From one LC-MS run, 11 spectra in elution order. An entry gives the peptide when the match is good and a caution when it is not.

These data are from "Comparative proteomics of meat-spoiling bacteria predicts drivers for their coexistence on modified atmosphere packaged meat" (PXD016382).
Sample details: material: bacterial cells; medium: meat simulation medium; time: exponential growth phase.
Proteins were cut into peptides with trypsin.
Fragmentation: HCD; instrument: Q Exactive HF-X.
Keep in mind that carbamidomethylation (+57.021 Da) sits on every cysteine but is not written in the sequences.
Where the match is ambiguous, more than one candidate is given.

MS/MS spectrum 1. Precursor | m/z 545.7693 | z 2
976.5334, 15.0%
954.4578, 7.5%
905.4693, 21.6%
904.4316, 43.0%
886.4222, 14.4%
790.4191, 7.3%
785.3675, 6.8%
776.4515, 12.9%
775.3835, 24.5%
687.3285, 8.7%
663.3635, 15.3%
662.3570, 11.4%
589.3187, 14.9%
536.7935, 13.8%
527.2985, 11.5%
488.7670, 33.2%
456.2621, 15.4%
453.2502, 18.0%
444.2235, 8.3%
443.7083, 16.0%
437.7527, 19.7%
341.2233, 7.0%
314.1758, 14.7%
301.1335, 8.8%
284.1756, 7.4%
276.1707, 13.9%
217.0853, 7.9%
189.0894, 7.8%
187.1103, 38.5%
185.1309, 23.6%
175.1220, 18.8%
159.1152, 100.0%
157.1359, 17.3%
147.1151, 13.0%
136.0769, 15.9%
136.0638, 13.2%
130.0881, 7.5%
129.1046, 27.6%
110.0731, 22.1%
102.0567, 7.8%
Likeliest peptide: SVEGEGFTHK - firm
Explained intensity: 47%
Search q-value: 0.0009
Assigned peaks: y1 (147.1151), y2 (284.1756), y5 (589.3187), y7 (775.3835), y8 (904.4316), b2 (187.1103), y1-H2O (129.1046), y1-NH3 (130.0881), y8-H2O (886.4222), y8-H2O++ (443.7083), a2 (159.1152), imm E (102.0567), imm H (110.0731)

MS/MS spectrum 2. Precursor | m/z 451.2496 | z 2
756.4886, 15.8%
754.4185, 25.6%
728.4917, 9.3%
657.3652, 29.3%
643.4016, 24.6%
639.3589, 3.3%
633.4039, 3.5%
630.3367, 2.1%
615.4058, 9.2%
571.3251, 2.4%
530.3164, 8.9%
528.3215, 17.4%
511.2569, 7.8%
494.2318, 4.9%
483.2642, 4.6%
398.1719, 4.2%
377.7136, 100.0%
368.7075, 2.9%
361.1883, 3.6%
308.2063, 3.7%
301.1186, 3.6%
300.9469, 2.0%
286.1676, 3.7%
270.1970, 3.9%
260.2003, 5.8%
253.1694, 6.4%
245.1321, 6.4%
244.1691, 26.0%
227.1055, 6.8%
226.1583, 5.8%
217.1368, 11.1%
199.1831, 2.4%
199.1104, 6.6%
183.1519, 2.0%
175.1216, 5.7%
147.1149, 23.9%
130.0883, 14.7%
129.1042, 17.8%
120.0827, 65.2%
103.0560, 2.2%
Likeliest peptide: FPEGNLPK - firm
Explained intensity: 75%
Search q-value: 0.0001
Assigned peaks: y1 (147.1149), y2 (244.1691), y5 (528.3215), y6 (657.3652), y7 (754.4185), y7++ (377.7136), b2 (245.1321), y1-H2O (129.1042), y1-NH3 (130.0883), y2-H2O (226.1583), y6-H2O (639.3589), y7-H2O++ (368.7075), a2 (217.1368), PE-CO internal (199.1104), PE internal (227.1055), EGN internal (301.1186), PEGN internal (398.1719), PEGNL internal (511.2569), imm F (120.0827)

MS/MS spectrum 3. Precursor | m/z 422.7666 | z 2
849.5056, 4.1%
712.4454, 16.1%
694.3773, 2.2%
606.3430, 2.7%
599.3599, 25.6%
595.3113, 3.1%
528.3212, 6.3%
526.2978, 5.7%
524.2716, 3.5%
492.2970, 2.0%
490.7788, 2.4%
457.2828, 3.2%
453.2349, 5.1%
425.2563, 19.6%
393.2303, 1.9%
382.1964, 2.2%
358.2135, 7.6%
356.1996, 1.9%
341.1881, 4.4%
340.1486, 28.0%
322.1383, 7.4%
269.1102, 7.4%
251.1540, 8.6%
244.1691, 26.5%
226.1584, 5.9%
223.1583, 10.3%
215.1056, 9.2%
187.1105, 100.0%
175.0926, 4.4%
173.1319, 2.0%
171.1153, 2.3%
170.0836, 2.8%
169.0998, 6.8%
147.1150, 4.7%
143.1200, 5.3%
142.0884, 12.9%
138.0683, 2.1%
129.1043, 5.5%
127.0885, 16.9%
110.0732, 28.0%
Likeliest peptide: GLEVVVTK - good
Explained intensity: 3%
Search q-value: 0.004
Assigned peaks: y1 (147.1150), b2 (171.1153), a2 (143.1200)

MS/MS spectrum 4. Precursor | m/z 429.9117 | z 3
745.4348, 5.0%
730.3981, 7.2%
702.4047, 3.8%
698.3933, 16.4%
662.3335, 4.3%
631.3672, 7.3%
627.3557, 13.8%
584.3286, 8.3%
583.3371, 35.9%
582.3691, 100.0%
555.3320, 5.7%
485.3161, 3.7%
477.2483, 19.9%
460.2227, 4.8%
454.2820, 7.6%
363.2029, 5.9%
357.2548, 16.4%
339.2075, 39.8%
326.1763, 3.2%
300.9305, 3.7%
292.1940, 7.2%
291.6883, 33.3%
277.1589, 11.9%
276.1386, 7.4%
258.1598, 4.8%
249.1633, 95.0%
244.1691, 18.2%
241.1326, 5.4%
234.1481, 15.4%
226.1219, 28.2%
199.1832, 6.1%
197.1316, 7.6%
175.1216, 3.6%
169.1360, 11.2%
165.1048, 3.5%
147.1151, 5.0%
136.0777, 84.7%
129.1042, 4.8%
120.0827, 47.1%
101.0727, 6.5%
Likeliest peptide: LRIEDALNSTR - good
Explained intensity: 10%
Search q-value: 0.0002
Assigned peaks: y1 (175.1216), y3 (363.2029), y4 (477.2483), b5 (627.3557), b6 (698.3933), y2-H2O (258.1598), y4-NH3 (460.2227)
Further peaks fit a co-eluting peptide: LYPQLPK, 2+, precursor 429.76. Ions: y1 (147.1151), y2 (244.1691), b2 (277.1589), y3 (357.2548), y4 (485.3161), y5 (582.3691), y6 (745.4348)

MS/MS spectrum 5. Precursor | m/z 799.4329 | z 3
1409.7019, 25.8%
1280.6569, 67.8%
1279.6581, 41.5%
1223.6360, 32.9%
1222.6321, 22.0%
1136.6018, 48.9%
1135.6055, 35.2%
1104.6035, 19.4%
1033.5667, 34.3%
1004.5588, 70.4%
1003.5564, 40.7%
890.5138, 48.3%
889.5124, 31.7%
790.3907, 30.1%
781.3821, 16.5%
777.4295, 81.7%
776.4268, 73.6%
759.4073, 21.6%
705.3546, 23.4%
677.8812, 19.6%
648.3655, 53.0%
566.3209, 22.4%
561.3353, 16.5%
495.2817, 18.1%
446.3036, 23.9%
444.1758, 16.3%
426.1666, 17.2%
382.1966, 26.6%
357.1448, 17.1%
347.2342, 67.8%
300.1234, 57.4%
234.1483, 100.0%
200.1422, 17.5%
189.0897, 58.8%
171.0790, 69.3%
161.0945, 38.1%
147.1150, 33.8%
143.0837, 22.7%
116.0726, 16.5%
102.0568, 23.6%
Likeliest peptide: QVIYVAHNLYQAQQVHESLR - tentative
Assigned peaks: a2 (200.1422)

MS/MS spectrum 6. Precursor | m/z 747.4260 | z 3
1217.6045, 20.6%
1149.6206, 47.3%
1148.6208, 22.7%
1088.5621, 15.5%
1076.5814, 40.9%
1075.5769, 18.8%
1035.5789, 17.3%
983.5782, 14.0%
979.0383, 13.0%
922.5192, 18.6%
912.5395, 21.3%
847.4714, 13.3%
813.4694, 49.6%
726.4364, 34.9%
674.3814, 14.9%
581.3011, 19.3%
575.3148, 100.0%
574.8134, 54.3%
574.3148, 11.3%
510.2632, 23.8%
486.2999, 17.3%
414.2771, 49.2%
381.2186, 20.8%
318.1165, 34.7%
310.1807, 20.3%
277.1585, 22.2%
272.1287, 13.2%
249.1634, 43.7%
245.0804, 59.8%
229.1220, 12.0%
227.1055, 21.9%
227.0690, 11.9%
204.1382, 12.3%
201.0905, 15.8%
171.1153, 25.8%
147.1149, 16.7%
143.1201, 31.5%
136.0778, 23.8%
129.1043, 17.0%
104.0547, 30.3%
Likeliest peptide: AVLNDLQAYKPGKPIEEVQK - tentative
Assigned peaks: y1 (147.1149), y17++ (979.0383), y18++ (1035.5789), b2 (171.1153), y19-NH3++ (1076.5814), b4-NH3 (381.2186), a2 (143.1201), imm Y (136.0778)

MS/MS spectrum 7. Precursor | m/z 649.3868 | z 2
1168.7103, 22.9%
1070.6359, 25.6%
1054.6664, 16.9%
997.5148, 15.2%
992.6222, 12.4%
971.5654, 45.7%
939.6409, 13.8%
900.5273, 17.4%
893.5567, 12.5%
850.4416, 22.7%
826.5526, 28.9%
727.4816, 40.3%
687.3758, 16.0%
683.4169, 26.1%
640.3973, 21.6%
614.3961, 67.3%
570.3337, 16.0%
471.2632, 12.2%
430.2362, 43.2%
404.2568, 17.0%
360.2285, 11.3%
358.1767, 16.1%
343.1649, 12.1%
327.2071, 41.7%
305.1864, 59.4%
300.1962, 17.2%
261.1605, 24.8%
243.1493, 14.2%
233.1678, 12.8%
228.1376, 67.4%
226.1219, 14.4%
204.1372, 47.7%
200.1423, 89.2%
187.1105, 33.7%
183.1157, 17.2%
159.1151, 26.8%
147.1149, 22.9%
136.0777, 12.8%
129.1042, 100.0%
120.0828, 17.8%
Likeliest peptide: NLVAAENILVNK - firm
Explained intensity: 41%
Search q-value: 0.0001
Assigned peaks: y1 (147.1149), y2 (261.1605), y3 (360.2285), y8 (900.5273), y9 (971.5654), y10 (1070.6359), b2 (228.1376), b3 (327.2071), y1-H2O (129.1042), y6-NH3 (683.4169), a2 (200.1423)
Further peaks fit a co-eluting peptide: KNDLVLPLVTGK, 2+, precursor 648.91. Ions: y2 (204.1372), b2 (243.1493), y3 (305.1864), b3 (358.1767), y4 (404.2568), b4 (471.2632), b5 (570.3337), y6 (614.3961), y7 (727.4816), y8 (826.5526), b8 (893.5567), y9 (939.6409), b9 (992.6222), y10 (1054.6664), y11 (1168.7103)

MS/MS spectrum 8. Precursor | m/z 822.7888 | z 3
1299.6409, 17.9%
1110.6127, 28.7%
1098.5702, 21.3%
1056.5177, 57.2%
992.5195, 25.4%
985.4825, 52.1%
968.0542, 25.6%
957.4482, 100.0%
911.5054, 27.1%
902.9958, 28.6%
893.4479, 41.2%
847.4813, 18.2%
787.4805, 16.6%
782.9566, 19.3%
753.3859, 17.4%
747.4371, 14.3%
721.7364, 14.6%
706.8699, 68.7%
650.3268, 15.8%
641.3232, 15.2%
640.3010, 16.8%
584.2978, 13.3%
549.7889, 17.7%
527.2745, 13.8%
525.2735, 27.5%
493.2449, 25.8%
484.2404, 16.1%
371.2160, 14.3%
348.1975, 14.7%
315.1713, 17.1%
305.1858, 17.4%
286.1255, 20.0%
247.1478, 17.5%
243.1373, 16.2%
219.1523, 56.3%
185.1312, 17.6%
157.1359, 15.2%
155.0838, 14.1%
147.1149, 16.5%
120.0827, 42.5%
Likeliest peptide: FVGPMIQEAGLQGHTIGGVQVSLK - good
Explained intensity: 35%
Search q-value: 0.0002
Assigned peaks: y1 (147.1149), y8 (787.4805), y15++ (747.4371), y16++ (782.9566), y17++ (847.4813), y18++ (911.5054), y19++ (968.0542), y21+++ (721.7364), y22++ (1110.6127), b2 (247.1478), y18-NH3++ (902.9958), a2 (219.1523), GPM internal (286.1255), QVS internal (315.1713), imm F (120.0827)

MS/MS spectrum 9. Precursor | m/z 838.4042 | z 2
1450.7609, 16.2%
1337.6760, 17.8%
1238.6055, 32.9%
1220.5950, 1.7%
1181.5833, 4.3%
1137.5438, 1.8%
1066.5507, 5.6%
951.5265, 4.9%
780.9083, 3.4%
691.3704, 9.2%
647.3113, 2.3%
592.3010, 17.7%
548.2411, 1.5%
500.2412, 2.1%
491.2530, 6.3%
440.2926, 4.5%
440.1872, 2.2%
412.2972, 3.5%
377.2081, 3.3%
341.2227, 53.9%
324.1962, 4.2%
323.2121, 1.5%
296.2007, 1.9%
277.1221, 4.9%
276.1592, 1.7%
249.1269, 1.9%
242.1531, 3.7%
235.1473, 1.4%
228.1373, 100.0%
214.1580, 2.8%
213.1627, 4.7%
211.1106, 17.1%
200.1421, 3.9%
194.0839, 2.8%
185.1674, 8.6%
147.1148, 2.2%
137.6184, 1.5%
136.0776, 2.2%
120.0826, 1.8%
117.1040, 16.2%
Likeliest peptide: FEYVAEESMIQAMK - good
Explained intensity: 4%
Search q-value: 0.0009
Assigned peaks: y1 (147.1148), y10 (1137.5438), b2 (277.1221), b3 (440.1872), a2 (249.1269), imm F (120.0826), imm Y (136.0776)

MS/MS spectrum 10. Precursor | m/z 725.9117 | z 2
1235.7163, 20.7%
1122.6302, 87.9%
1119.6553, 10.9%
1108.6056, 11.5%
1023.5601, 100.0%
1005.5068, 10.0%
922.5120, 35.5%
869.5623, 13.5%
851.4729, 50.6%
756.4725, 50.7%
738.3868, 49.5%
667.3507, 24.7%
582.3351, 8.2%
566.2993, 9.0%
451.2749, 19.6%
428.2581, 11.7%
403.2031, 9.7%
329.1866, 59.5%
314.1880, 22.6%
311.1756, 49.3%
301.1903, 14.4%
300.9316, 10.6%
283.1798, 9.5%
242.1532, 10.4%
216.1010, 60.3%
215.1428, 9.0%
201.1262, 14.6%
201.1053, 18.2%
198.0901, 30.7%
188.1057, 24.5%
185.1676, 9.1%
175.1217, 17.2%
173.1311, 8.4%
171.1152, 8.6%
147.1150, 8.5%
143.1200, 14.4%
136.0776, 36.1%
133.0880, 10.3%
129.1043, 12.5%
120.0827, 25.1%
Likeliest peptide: NTIVTALATDYIR - firm
Explained intensity: 74%
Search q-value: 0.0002
Assigned peaks: y1 (175.1217), y3 (451.2749), y4 (566.2993), y5 (667.3507), y6 (738.3868), y7 (851.4729), y8 (922.5120), y9 (1023.5601), y10 (1122.6302), y11 (1235.7163), b2 (216.1010), b3 (329.1866), b4 (428.2581), b2-H2O (198.0901), b3-H2O (311.1756), b6-H2O (582.3351), a2 (188.1057), a3 (301.1903), VT-CO internal (173.1311), VT internal (201.1262), TI internal (215.1428), imm Y (136.0776)

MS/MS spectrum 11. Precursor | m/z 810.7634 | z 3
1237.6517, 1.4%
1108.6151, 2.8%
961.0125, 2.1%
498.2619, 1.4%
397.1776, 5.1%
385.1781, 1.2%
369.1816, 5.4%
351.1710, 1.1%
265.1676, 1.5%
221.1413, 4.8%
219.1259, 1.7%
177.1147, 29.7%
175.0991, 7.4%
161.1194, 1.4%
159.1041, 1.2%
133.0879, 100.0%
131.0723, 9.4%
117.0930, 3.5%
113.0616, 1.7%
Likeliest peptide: (-17.03)-QDGLLPASELSVEPVEDAHTLVK - tentative
Assigned peaks: y10 (1108.6151), y11 (1237.6517), y18++ (961.0125), b4 (397.1776)